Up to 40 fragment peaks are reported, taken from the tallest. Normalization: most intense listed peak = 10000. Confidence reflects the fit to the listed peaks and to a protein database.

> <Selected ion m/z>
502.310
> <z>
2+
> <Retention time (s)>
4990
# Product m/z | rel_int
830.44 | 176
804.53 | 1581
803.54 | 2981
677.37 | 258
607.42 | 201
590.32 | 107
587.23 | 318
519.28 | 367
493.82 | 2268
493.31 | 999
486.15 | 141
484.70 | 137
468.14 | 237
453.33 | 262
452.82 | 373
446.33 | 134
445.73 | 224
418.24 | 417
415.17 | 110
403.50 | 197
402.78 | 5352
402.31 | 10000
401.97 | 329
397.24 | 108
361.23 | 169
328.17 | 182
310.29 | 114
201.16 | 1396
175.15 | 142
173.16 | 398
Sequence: LSPVLALYK
How sure: near certain, 99%
Other contenders: none close
Mods: none | Molecular formula: C49H82N10O12 | Calculated monoisotopic mass: 1002.6114 Da | Intensity explained: 60% | Bonds covered: 3 of 8 | Observed mass: 1002.605 Da | Order not shown by the fragments: P3-V4, L5-K9
Explained peaks:
- 173.16: a2
- 201.16: b2
- 397.24: b4
- 402.31: y7 2+
- 445.73: y8 2+
- 493.31: p-H2O 2+
- 607.42: y5
- 803.54: y7
- 804.53: y7 13C

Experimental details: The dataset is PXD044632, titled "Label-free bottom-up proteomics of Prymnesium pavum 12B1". The material is from Prymnesium parvum. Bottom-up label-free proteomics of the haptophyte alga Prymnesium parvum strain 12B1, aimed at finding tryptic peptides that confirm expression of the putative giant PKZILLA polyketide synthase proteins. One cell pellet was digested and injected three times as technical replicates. Experimental condition: strain: 12B1; material: lyophilized cell pellet; extract: tryptic peptides (urea/SDS lysate). Proteins were subjected to digestion with trypsin. Measured on Orbitrap Fusion (CID). Fragment tolerance: 0.5 m/z.